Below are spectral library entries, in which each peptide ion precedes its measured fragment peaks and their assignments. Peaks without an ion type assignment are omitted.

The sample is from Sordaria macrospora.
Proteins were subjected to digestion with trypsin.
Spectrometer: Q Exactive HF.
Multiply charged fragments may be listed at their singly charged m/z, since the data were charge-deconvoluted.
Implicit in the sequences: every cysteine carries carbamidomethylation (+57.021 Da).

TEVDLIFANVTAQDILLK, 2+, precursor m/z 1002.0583
- 147.113	4 "y1"
- 201.124	5 "VT internal"
- 203.103	10 "a2"
- 213.088	3 "b2-H2O"
- 229.119	10 "EV internal"
- 231.098	36 "b2"
- 260.197	6 "y2"
- 312.155	6 "b3-H2O"
- 326.134	6 "EVD-H2O internal"
- 328.186	10 "VDL internal"
- 330.167	13 "b3"
- 333.157	3 "FAN internal"
- 342.203	11 "DLI internal"
- 344.146	4 "EVD internal"
- 373.281	10 "y3"
- 416.180	4 "TAQD internal"
- 427.182	8 "b4-H2O"
- 445.194	31 "b4"
- 457.234	3 "EVDL internal"
- 486.367	8 "y4"
- 530.283	14 "a5"
- 540.269	20 "b5-H2O"
- 558.278	31 "b5"
- 601.394	9 "y5"
- 643.369	4 "a6"
- 653.352	7 "b6-H2O"
- 671.366	11 "b6"
- 729.453	7 "y6"
- 800.493	14 "y7"
- 901.539	34 "y8"
- 1114.649	35 "y10"
- 1185.683	47 "y11"
- 1315.718	6 "y12-NH3"
- 1332.754	100 "y12"
- 1445.839	30 "y13"
- 1673.955	4 "y15"
Conf.: confident